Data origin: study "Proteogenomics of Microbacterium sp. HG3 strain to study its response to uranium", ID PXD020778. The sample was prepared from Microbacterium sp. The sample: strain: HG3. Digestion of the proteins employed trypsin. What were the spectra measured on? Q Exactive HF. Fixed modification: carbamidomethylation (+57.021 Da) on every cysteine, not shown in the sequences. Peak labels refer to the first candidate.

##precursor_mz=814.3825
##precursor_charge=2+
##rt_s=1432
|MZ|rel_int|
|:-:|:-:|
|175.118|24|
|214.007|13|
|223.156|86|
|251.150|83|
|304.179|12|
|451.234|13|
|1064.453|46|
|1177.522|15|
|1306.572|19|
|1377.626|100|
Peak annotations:
- y1, 175.118
- y10, 1064.453
- y11, 1177.522
- y12, 1306.572
- y13, 1377.626
- b2, 251.150
- b4, 451.234
- b3-H2O, 304.179
- a2, 223.156
Call: HIAEIASASDEDVDR (confidence 90%)
Intensity explained: 97%
Backbone bonds with an ion: 5 of 14
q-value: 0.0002
From protein: Aldehyde dehydrogenase family protein (NMQ05_07535, A0ACD4BA85)
Protein positions: 48-62
Residues whose order the peaks leave open: H1-I2, A6-D14